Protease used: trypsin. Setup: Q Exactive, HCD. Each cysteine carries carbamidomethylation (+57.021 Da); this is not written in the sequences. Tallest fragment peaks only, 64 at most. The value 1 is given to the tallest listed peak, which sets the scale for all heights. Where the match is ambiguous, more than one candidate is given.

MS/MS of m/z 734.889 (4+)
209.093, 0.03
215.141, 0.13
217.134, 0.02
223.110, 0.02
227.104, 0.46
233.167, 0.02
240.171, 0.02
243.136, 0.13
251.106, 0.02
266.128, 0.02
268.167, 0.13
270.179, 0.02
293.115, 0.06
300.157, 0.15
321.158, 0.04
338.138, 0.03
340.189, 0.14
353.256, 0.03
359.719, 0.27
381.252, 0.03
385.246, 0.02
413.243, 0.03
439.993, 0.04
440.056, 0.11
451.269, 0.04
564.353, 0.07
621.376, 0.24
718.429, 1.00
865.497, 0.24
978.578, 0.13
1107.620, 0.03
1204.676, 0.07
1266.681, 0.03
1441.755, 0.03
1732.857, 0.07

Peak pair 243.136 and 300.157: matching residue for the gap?
A gap of 57.021 fits glycine (G), residue mass 57.021.

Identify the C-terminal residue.
Arginine, symbol R.

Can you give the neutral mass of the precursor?
First m/z − 1.00728, then × 4: 2935.527 Da.

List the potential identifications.
1. LEGLVLTHQQFSSYEPELFPGLIYR (almost certain)

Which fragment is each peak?
internal EP-H2O	209.093
a2	215.141
internal EP	227.104
b2	243.136
internal HQ	266.128
internal PGL	268.167
internal YE	293.115
b3	300.157
y2-NH3	321.158
internal SSY	338.138
internal PEL	340.189
y6²⁺	359.719
internal PGLI	381.252
a4	385.246
b4	413.243
y3	451.269
y4	564.353
y5	621.376
y6	718.429
y7	865.497
y8	978.578
y9	1107.620
y10	1204.676
b11	1266.681
b15	1732.857

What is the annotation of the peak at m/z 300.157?
What appears at m/z 300.157 is b3, namely the first 3 residues (LEG), charge 1+.

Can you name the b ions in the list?
b2, b3, b4, b11 and b15.